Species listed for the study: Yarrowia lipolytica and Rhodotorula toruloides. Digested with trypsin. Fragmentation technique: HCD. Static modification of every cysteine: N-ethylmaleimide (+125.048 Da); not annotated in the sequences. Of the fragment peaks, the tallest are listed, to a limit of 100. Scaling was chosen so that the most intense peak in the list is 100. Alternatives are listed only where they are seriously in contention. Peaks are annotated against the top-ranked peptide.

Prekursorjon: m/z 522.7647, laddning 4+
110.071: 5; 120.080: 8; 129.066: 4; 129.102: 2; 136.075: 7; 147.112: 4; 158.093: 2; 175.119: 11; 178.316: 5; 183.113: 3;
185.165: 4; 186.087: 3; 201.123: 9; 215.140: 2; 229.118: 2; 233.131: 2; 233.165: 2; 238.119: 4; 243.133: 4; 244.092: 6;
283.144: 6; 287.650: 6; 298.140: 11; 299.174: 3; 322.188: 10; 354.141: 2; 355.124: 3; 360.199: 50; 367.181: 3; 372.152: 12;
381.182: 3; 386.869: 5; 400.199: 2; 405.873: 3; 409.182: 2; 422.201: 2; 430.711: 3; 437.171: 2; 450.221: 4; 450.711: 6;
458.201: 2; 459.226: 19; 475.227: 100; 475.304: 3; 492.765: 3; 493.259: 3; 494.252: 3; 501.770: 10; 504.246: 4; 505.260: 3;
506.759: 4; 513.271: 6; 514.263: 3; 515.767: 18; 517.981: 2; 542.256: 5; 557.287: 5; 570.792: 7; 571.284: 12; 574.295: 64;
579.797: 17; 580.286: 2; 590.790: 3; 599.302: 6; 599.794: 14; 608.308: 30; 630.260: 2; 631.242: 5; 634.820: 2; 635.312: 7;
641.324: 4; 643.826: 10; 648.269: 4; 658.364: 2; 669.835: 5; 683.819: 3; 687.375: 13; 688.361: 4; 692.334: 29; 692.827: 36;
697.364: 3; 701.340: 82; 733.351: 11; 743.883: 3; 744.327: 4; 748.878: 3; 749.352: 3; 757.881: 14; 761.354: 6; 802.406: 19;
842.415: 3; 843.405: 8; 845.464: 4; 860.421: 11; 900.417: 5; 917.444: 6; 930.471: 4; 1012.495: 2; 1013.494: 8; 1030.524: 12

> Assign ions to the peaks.
| m/z | ion |
|---|---|
| 175.119 | y1 +R |
| 360.199 | y3 +GQ |
| 475.227 | y4 +D |
| 238.119 | y4 2+ |
| 574.295 | y5 +V |
| 287.650 | y5 2+ |
| 687.375 | y6 +L |
| 802.406 | y7 +D |
| 930.471 | y9 +GA |
| 648.269 | b5 |
| 761.354 | b6 +I |
| 381.182 | b6 2+ |
| 860.421 | b7 +V |
| 430.711 | b7 2+ |
| 917.444 | b8 +G |
| 459.226 | b8 2+ |
| 1030.524 | b9 +I |
| 515.767 | b9 2+ |
| 579.797 | b10 2+ +Q |
| 386.869 | b10 3+ |
| 608.308 | b11 2+ +G |
| 405.873 | b11 3+ |
| 643.826 | b12 2+ +A |
| 701.340 | b13 2+ +D |
| 757.881 | b14 2+ +L |
| 158.093 | y1-NH3 |
| 458.201 | y4-NH3 |
| 630.260 | b5-H2O |
| 631.242 | b5-NH3 |
| 744.327 | b6-NH3 |
| 842.415 | b7-H2O |
| 422.201 | b7-NH3 2+ |
| 900.417 | b8-NH3 |
| 450.221 | b8-H2O 2+ |
| 450.711 | b8-NH3 2+ |
| 1013.494 | b9-NH3 |
| 506.759 | b9-H2O 2+ |
| 570.792 | b10-H2O 2+ |
| 571.284 | b10-NH3 2+ |
| 599.302 | b11-H2O 2+ |
| 599.794 | b11-NH3 2+ |
| 634.820 | b12-H2O 2+ |
| 635.312 | b12-NH3 2+ |
| 692.334 | b13-H2O 2+ |
| 692.827 | b13-NH3 2+ |
| 748.878 | b14-H2O 2+ |
| 129.066 | GA internal |
| 186.087 | QG internal |
| 201.123 | DL-CO internal |
| 229.118 | DL internal |
| 244.092 | GAD internal |
| 299.174 | GIQ internal |
| 372.152 | QGAD internal |
| 110.071 | imm. H |

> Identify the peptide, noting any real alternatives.
QNHMHIVGIQGADLVDGQR
Probability correct: 99%

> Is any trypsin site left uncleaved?
No, none.